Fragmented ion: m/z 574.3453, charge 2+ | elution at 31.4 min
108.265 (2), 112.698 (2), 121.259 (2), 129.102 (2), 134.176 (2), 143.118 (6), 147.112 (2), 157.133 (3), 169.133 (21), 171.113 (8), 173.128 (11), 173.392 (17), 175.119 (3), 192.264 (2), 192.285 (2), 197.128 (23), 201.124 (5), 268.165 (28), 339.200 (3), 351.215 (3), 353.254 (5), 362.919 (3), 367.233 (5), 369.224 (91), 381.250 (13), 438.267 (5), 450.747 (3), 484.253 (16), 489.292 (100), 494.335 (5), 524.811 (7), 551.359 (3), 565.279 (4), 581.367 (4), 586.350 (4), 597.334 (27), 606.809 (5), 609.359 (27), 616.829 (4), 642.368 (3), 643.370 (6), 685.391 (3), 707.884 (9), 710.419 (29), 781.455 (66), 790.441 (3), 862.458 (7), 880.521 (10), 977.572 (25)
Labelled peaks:
y1	175.12
y3	369.22
y4	484.25
y5	597.33
y6	710.42
y7	781.46
y8	880.52
y9	977.57
y9++	489.29
y10++	524.81
b2	171.11
b3	268.17
b4	367.23
b5	438.27
b6	551.36
y3-H2O	351.22
a2	143.12
int. PV-CO	169.13
int. PV	197.13
int. APVA	339.20
int. PVAI	381.25
int. PVAIL	494.34
int. PVAILD	609.36
Sequences that fit:
#1 VAPVAILDPPR - near certain, 99%
Molecular formula: C53H90N14O14
Calculated mass: 1146.6761 Da
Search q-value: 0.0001
Protein: 4-(Hydroxymethyl)benzenesulfonate dehydrogenase TsaD1 (tsaD1, A0A0D8FVS9)
Protein positions: 383-393
Neutral mass: 1146.676 Da
Termini: one end was not made by the enzyme
Residues whose order the peaks leave open: none

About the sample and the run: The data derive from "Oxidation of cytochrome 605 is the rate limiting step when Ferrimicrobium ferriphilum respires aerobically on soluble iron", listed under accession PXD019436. The sample was taken from Ferrimicrobium acidiphilum DSM 19497. Sample conditions: run type: fraction series; strain: DSM 19497; material: cells; fraction: basic reverse phase fraction 10. enzyme=trypsin. These are HCD spectra acquired on Orbitrap Fusion.